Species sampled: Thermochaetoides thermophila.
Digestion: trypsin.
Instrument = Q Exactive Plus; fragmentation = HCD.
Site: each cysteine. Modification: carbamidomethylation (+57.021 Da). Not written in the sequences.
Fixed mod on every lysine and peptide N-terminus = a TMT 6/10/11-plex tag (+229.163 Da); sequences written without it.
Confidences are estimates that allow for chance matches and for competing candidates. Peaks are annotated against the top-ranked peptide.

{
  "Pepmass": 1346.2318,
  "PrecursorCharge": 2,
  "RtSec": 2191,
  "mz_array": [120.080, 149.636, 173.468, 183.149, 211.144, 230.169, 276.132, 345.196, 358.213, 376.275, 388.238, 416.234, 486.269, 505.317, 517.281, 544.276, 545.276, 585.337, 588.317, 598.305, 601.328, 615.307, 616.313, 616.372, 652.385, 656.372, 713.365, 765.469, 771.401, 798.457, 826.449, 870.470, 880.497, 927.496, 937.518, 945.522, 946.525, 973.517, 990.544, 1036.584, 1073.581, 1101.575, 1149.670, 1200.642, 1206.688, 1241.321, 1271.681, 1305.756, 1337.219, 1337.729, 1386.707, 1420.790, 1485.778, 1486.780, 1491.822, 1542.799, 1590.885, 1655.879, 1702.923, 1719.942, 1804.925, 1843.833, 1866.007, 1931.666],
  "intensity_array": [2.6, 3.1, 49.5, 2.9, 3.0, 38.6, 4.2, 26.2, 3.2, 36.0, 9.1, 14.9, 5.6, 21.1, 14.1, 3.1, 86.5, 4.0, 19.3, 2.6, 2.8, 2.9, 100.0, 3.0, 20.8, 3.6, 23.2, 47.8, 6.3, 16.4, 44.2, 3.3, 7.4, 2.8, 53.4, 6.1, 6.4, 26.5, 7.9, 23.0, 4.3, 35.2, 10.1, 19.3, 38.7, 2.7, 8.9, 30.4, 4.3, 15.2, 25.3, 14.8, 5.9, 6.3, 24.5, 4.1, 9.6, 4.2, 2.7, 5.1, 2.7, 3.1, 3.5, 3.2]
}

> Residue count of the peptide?
Residues: 21.

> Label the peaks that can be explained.
mz,ion
376.28,y(1) +K
505.32,y(2) +E
652.39,y(3) +F
765.47,y(4) +L
880.50,y(5) +D
937.52,y(6) +G
1036.58,y(7) +V
1149.67,y(8) +L
1206.69,y(9) +G
1305.76,y(10) +V
1420.79,y(11) +D
1491.82,y(12) +A
1590.89,y(13) +V
1866.01,y(15) +FQ
345.20,b(1) +D
416.23,b(2) +A
545.28,b(3) +E
616.31,b(4) +A
713.37,b(5) +P
826.45,b(6) +I
973.52,b(7) +F
1101.58,b(8) +Q
1200.64,b(9) +V
1271.68,b(10) +A
1386.71,b(11) +D
1485.78,b(12) +V
1542.80,b(13) +G
1655.88,b(14) +L
598.31,b(4)-18
388.24,a(2)
517.28,a(3)
588.32,a(4)
798.46,a(6)
945.52,a(7)
1073.58,a(8)
1337.22,p-18^2
1337.73,p-17^2
183.15,int. PI-28
211.14,int. PI
276.13,int. FQ
358.21,int. PIF
486.27,int. PIFQ
585.34,int. PIFQV
656.37,int. PIFQVA
120.08,immonium F
230.17,tag ion
946.53,a(7) M+1
1486.78,b(12) M+1

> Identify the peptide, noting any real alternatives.
DAEAPIFQVADVGLVGDLFEK, probability 0.99